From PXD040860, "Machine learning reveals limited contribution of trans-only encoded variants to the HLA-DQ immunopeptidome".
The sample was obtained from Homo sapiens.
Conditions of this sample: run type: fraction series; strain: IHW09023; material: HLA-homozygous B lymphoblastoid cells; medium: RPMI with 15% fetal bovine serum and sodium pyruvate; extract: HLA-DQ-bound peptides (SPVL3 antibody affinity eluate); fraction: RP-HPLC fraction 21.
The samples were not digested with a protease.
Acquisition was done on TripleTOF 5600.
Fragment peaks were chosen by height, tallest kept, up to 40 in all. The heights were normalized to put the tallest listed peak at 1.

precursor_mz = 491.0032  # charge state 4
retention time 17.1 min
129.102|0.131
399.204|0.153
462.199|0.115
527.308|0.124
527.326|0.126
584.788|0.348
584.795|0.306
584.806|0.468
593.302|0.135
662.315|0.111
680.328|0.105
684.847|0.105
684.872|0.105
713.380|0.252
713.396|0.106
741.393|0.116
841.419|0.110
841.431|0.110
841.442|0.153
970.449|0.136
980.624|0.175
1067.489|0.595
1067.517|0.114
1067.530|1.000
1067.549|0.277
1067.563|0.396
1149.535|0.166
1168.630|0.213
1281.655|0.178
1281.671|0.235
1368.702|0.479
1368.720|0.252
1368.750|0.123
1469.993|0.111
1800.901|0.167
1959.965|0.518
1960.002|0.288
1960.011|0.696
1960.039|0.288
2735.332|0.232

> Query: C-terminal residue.
That is arginine (R).

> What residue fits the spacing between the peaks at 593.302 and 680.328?
The gap equals 87.026 and corresponds to serine (S), which has a residue mass of 87.032.

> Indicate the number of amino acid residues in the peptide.
Number of residues: 17.

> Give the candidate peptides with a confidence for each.
#1 AASSYLSLTPEQWKSHR (confidence 99%)

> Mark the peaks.
  399.204 y3
  462.199 b5-H2O
  527.308 y4
  584.795 y9++
  593.302 b6
  662.315 b7-H2O
  680.328 b7
  684.847 y11++
  713.380 y5
  741.393 y12++
  841.442 y6
  1067.530 y8
  1281.671 y10
  1368.702 y11
  1800.901 y15-H2O

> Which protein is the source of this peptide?
Immunoglobulin lambda-1 light chain (P0DOX8), residues 177 to 193; it is shared, with other genes numbering 5.

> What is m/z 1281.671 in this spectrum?
The m/z 1281.671 peak is y10, meaning the last 10 residues (LTPEQWKSHR), charge 1+.

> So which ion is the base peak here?
The annotation at m/z 1067.530 is y8, which stands for the last 8 residues (PEQWKSHR), charge 1+.